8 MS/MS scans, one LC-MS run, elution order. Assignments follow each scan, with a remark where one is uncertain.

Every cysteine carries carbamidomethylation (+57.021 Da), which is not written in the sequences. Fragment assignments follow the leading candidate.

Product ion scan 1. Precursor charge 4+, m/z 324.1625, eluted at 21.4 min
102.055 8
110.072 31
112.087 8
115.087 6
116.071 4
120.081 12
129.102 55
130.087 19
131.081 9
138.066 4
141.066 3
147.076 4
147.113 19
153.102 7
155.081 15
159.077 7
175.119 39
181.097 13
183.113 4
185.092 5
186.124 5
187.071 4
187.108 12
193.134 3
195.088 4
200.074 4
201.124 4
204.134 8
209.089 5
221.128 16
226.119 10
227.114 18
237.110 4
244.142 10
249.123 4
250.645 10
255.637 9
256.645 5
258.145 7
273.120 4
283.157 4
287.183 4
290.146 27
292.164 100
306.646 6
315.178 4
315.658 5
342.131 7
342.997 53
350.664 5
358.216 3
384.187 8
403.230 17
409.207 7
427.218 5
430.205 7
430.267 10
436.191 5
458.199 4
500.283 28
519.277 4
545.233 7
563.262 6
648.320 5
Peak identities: 147.113 y1, 519.277 y4, 648.320 y5, 244.142 b2, 315.178 b3, 430.205 b4, 545.233 b5, 273.120 b5++, 129.102 y1-H2O, 130.087 y1-NH3, 258.145 y2-H2O, 315.658 y5-H2O++, 227.114 b2-NH3, 287.183 a3, 102.055 immonium E, 112.087 immonium R-NH3
Candidate sequences:
1. SRADDVEDKEK via the M+2 peak 0.90
2. KEFNMSGPLDR 0.05
Different peptides fit this precursor.

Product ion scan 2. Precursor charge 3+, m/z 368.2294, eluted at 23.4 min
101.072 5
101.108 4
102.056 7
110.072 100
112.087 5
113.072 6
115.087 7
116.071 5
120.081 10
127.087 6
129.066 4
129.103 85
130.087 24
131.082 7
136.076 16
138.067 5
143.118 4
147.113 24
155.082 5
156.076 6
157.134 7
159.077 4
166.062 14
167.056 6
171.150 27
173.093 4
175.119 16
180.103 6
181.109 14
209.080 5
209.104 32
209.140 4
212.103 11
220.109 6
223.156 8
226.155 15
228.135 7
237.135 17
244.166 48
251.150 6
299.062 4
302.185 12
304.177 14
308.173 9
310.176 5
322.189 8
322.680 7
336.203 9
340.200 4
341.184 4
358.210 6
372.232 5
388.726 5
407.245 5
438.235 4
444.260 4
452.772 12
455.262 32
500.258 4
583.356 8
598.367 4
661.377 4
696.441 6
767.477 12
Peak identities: 147.113 y1, 244.166 y2, 358.210 y3, 455.262 y4, 228.135 y4++, 583.356 y5, 696.441 y6, 767.477 y7, 452.772 y8++, 302.185 y8+++, 336.203 b3, 407.245 b4, 129.103 y1-H2O, 130.087 y1-NH3, 226.155 y2-H2O, 340.200 y3-H2O, 341.184 y3-NH3, 438.235 y4-NH3, 444.260 y8-NH3++, 171.150 a2, 181.109 internal HA-CO, 209.104 internal HA, 209.140 internal VH-CO, 212.103 internal PN, 237.135 internal VH, 308.173 internal VHA, 322.189 internal HAL, 101.108 immonium K, 110.072 immonium H
Candidate sequences:
1. VVHALKPNPK 0.99

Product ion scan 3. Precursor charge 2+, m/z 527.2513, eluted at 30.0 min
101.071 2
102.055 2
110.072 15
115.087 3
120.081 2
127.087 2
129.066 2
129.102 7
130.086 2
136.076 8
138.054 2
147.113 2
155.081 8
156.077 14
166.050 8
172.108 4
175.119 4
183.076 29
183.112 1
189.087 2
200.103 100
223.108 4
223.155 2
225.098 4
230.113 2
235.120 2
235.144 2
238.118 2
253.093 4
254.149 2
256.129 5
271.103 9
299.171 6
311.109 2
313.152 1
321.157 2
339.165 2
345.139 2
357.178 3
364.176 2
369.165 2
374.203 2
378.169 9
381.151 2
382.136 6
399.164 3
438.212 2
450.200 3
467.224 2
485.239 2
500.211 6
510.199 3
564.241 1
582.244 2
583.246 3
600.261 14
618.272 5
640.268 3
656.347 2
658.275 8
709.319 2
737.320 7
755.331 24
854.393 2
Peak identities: 156.077 y1, 271.103 y2, 399.164 y3, 500.211 y4, 658.275 y6, 755.331 y7, 378.169 y7++, 854.393 y8, 200.103 b2, 299.171 b3, 253.093 y2-H2O, 381.151 y3-H2O, 382.136 y3-NH3, 583.246 y5-H2O, 640.268 y6-H2O, 737.320 y7-H2O, 369.165 y7-H2O++, 183.076 b2-NH3, 172.108 a2, 127.087 internal PG-CO, 155.081 internal PG, 230.113 internal TQ, 238.118 internal PGT-H2O, 254.149 internal VPG, 256.129 internal PGT, 345.139 internal TQD, 357.178 internal PGTT, 600.261 internal PGTTQD, 101.071 immonium Q, 110.072 immonium H
Candidate sequences:
1. AQVPGTTQDH 0.99

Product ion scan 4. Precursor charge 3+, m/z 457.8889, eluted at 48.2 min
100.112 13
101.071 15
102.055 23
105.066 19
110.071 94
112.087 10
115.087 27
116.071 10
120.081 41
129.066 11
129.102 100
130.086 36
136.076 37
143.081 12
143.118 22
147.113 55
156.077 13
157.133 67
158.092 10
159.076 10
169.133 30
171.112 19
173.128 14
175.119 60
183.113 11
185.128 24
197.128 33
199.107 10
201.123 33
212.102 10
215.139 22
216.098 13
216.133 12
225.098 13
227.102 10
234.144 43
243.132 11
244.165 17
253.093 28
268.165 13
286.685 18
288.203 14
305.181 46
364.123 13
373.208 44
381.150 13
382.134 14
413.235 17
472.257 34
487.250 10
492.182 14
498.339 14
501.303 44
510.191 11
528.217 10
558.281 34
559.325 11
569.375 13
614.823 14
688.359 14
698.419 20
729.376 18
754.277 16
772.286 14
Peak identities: 147.113 y1, 234.144 y2, 305.181 y3, 501.303 y5, 129.102 y1-H2O, 130.086 y1-NH3, 216.133 y2-H2O, 201.123 a2, 268.165 internal PVA, 364.123 internal EDH-H2O, 381.150 internal DHQ, 382.134 internal EDH, 510.191 internal EDHQ, 528.217 internal DHQF, 101.071 immonium Q, 102.055 immonium E, 110.071 immonium H, 120.081 immonium F
Candidate sequences:
1. VEDHQFDPVASK 0.75

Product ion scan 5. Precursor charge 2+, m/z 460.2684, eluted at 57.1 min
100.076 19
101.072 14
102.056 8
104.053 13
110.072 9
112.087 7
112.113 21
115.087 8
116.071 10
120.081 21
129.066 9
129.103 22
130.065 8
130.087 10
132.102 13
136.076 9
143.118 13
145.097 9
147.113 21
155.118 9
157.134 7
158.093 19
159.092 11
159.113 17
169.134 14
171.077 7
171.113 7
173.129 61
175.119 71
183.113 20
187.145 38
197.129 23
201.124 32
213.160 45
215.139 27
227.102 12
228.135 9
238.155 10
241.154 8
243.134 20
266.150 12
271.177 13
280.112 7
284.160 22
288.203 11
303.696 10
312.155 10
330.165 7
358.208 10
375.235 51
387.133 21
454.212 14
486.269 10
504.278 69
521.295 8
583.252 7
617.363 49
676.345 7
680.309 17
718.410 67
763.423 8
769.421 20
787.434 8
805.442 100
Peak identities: 175.119 y1, 288.203 y2, 375.235 y3, 504.278 y4, 617.363 y5, 718.410 y6, 805.442 y7, 201.124 b2, 158.093 y1-NH3, 271.177 y2-NH3, 358.208 y3-NH3, 486.269 y4-H2O, 787.434 y7-H2O, 183.113 b2-H2O, 284.160 b3-H2O, 173.129 a2, 187.145 internal TL-CO, 197.129 internal TL-H2O, 215.139 internal TL, 243.134 internal LE, 312.155 internal LES-H2O, 330.165 internal LES, 102.056 immonium E, 112.087 immonium R-NH3
Candidate sequences:
1. ISTLESLR via the M+1 peak 0.50
2. ISTLESIR via the M+1 peak 0.50
Mass alone cannot separate the I and L versions.

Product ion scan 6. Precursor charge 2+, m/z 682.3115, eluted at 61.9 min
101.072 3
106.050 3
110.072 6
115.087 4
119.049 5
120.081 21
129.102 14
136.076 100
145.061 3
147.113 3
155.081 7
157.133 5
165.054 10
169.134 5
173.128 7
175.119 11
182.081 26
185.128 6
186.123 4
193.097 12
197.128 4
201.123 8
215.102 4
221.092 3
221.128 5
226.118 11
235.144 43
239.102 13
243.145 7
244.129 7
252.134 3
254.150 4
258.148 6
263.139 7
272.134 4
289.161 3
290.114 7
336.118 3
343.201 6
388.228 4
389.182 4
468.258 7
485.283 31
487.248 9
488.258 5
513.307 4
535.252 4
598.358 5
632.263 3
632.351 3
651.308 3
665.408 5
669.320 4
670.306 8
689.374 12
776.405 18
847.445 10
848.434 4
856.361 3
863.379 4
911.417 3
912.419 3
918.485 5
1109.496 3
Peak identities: 182.081 y1, 239.102 y2, 263.139 b2, 669.320 b5, 911.417 b8, 221.092 y2-H2O, 336.118 y3-H2O, 651.308 b5-H2O, 235.144 a2, 136.076 immonium Y, 912.419 b8 M+1
Candidate sequences:
1. YVDKYGANVDGY 0.80

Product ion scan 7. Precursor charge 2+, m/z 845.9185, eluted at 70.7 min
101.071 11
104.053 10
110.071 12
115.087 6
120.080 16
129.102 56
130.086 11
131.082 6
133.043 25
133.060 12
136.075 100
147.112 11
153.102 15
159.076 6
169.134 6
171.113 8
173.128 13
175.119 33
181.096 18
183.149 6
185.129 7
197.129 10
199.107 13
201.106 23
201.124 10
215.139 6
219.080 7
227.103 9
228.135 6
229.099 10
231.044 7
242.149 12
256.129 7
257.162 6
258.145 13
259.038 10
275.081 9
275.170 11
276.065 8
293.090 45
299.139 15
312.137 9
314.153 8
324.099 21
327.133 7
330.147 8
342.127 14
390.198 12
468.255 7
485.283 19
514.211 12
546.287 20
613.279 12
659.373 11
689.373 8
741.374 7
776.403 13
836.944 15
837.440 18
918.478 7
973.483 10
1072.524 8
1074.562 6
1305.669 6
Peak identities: 147.112 y1, 275.170 y2, 390.198 y3, 546.287 y5, 659.373 y6, 159.076 b2, 256.129 b3, 129.102 y1-H2O, 130.086 y1-NH3, 257.162 y2-H2O, 258.145 y2-NH3, 131.082 a2, 228.135 a3, 101.071 immonium Q, 104.053 immonium M
Candidate sequences:
1. SAPMTETNSLLGVDQK 0.90

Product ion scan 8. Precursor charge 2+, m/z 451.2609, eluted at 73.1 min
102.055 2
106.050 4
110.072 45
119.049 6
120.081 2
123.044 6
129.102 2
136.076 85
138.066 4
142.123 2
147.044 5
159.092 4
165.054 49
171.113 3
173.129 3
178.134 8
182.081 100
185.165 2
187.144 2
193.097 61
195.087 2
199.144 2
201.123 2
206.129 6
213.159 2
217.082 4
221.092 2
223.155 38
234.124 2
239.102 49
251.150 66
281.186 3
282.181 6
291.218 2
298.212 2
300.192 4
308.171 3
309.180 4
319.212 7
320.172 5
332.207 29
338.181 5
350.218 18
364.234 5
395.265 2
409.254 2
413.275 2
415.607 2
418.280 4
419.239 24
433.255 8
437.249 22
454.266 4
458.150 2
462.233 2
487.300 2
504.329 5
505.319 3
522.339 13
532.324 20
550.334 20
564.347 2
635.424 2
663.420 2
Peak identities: 182.081 y1, 239.102 y2, 251.150 b2, 350.218 b3, 437.249 b4, 550.334 b5, 663.420 b6, 221.092 y2-H2O, 419.239 b4-H2O, 532.324 b5-H2O, 223.155 a2, 409.254 a4, 522.339 a5, 635.424 a6, 171.113 internal IG, 173.129 internal SL-CO, 185.165 internal LV-CO, 201.123 internal SL, 213.159 internal LV, 282.181 internal LVS-H2O, 300.192 internal LVS, 413.275 internal LVSL, 110.072 immonium H, 136.076 immonium Y
Candidate sequences:
1. HLVSLIGY 0.95

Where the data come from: Derived from Arabidopsis thaliana. Conditions of this sample: genotype: FER-GFP transgenic; treatment: FER-GFP pull-down. Digestion enzyme: trypsin. For these measurements the instrument was Q Exactive Plus and fragmentation was done by HCD.